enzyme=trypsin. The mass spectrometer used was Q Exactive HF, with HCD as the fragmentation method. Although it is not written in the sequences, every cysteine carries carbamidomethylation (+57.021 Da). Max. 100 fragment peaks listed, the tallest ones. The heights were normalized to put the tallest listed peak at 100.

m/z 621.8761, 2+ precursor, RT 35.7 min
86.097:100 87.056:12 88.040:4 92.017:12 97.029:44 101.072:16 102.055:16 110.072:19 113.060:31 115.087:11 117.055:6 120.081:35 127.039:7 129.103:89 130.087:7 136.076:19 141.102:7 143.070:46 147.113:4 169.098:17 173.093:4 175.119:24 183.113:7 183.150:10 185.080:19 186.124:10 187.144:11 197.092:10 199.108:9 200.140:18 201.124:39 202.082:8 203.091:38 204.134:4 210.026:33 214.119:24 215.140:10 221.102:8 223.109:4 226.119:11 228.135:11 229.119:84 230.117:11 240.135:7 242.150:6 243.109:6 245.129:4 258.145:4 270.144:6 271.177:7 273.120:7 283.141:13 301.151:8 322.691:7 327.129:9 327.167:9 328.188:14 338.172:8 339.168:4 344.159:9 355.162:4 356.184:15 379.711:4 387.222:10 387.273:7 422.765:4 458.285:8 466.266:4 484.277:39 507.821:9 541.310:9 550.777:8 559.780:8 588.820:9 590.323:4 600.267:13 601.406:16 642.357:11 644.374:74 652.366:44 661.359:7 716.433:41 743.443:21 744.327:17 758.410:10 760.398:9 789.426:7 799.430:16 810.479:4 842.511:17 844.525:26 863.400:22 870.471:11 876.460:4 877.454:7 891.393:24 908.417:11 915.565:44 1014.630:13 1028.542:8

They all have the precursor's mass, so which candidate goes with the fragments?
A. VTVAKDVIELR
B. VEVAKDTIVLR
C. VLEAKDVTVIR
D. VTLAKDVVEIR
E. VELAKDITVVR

Pick B, VEVAKDTIVLR.

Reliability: 99%
Fragment matches: 86.097 [Imm-L/I], 88.040 [Imm-D], 102.055 [Imm-E], 175.119 [y1], 201.124 [a2], 229.119 [b2], 271.177 [y2-NH3], 328.188 [b3], 387.273 [y3], 422.765 [y7²⁺], 458.285 [y8²⁺], 507.821 [y9²⁺], 601.406 [y5], 716.433 [y6], 844.525 [y7], 915.565 [y8], 1014.630 [y9]